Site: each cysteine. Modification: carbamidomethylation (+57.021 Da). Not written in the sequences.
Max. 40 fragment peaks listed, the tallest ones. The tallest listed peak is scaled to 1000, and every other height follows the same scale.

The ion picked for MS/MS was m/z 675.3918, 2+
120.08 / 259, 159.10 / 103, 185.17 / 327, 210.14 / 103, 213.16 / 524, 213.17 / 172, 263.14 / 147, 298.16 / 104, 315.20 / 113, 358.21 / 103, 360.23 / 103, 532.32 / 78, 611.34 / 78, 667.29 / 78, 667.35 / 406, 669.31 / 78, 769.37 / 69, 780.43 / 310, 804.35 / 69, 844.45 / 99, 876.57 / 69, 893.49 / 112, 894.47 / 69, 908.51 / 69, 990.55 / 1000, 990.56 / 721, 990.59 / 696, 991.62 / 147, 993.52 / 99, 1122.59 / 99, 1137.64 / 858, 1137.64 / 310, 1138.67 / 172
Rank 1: VLFPLISAFSQK (90%)
PTMs: none; Chemical formula: C66H104N14O16; Calculated mass: 1348.7755 Da; Mass error: -4.8 ppm; Explained intensity: 44%; Cleavages seen: 5 of 11; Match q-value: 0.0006; Measured neutral mass: 1348.769 Da; Residues whose order the peaks leave open: V1-L2, S7-K12
Explained peaks: 120.08 is imm(F); 213.16 is b2; 358.21 is int LFP; 360.23 is b3; 667.35 is y6; 780.43 is y7; 893.49 is y8; 990.56 is y9; 1137.64 is y10

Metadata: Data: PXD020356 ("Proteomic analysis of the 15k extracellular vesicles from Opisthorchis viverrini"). This one is from Opisthorchis viverrini. The digesting enzyme was trypsin. Measured on TripleTOF 6600.